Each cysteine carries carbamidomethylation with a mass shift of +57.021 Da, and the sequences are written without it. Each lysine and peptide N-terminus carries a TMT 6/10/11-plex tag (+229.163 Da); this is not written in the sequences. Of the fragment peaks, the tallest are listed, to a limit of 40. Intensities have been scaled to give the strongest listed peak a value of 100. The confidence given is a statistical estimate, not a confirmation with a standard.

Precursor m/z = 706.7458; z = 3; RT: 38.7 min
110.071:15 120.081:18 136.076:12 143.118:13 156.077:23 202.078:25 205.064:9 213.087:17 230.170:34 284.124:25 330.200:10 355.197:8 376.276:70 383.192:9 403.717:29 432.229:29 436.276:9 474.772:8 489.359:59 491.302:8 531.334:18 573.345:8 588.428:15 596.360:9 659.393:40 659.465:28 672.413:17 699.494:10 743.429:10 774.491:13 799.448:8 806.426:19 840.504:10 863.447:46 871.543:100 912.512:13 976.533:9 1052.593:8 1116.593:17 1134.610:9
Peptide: STLQM[Oxidation]GIGTIPDAVLK
Probability correct: 99%
Cleavages seen: 12 of 15 | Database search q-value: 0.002 | Neutral mass: 2117.216 Da
Matched peaks: 376.276 -> y1, 489.359 -> y2, 588.428 -> y3, 659.465 -> y4, 774.491 -> y5, 871.543 -> y6, 436.276 -> y6^2+, 531.334 -> b3, 659.393 -> b4, 806.426 -> b5, 863.447 -> b6, 976.533 -> b7, 1134.610 -> b9, 799.448 -> b6-CH4SO, 1116.593 -> b9-H2O, 205.064 -> int(M[Oxidation]G), 213.087 -> int(PD), 284.124 -> int(PDA), 383.192 -> int(PDAV), 230.170 -> whole tag

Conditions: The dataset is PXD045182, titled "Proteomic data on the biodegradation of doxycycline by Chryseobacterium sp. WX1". organism=Chryseobacterium sp. P567. Sample details: strain: WX1; material: cells; time: 24 h; medium: doxycycline degradation medium. For digestion, trypsin was used. Run on Orbitrap Exploris 480, fragmented with HCD.